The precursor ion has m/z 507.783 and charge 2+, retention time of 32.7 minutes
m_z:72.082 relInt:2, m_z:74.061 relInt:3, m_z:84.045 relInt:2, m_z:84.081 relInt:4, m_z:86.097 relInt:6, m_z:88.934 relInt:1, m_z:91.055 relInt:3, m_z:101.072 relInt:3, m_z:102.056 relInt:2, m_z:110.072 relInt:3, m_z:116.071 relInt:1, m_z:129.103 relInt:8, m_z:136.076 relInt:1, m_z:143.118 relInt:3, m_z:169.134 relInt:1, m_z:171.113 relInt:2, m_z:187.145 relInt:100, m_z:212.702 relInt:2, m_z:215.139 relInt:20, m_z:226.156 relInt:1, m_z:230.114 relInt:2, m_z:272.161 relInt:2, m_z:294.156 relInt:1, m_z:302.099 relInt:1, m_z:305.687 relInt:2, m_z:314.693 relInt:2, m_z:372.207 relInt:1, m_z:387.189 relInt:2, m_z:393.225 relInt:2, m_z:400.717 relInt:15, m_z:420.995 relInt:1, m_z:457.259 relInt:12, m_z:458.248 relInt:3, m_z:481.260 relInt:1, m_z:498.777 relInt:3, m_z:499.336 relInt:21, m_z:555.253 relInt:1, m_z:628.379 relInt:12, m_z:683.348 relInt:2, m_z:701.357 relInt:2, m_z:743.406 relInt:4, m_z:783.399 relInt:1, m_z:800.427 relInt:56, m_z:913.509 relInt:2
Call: TLGDEPRKV (prob. 0.99)
Molecular formula: C43H75N13O15
Cleavages seen: 5 of 8
Protein: Choline kinase alpha (CHKA, P35790)
Stretches of unproven order: P6-V9
Annotation:
72.082	Imm-V
74.061	a1
84.045	Imm-E-18
84.081	Imm-K-17
86.097	Imm-L/I
102.056	Imm-E
143.118	int LG-28
171.113	int LG
187.145	a2
215.139	b2
272.161	b3
302.099	int GDE
305.687	y5-18^2
314.693	y5^2
372.207	y6^2
387.189	b4
400.717	y7^2
457.259	y8^2
498.777	precursor-18^2
499.336	y4
628.379	y5
743.406	y6
783.399	y7-17
800.427	y7
913.509	y8

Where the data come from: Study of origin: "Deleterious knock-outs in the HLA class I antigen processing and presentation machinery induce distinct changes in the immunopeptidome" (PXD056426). The biological source of the sample is Homo sapiens. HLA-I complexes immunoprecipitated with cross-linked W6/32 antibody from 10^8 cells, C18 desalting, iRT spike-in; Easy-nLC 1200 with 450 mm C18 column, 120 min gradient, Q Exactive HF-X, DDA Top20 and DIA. Conditions of this sample: strain: HAP1; material: cultured cells; extract: HLA class I immunopeptides (W6/32 immunoprecipitation). The peptides were not produced by a protease digestion step. Fragmentation method: HCD.